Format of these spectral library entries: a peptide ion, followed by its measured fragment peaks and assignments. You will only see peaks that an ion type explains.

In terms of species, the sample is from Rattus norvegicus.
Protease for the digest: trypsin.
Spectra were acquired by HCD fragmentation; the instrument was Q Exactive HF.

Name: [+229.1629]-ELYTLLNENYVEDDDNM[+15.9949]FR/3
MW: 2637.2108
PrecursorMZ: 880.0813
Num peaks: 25
136.0758 42 imm Y
175.1194 38 y1+
230.1705 57 tag ion
358.1353 13 internal NEN
472.2974 13 b2+
519.2657 12 y4-CH4SO+
583.2653 11 y4+
635.3669 25 b3+
718.3974 19 b4-H2O+
736.4088 56 b4+
813.3168 12 y6+
831.4904 14 b5-H2O+
849.4935 100 b5+
864.3448 18 y7-CH4SO+
928.3389 22 y7+
962.5751 60 b6+
993.3924 37 y8-CH4SO+
1039.3732 10 y8-H2O+
1057.3939 52 y8+
1058.6143 18 b7-H2O+
1059.6042 57 b7-NH3+
1076.6227 17 b7+
1092.4592 24 y9-CH4SO+
1156.4587 33 y9+
1205.6643 12 b8+
Confidence in the match: high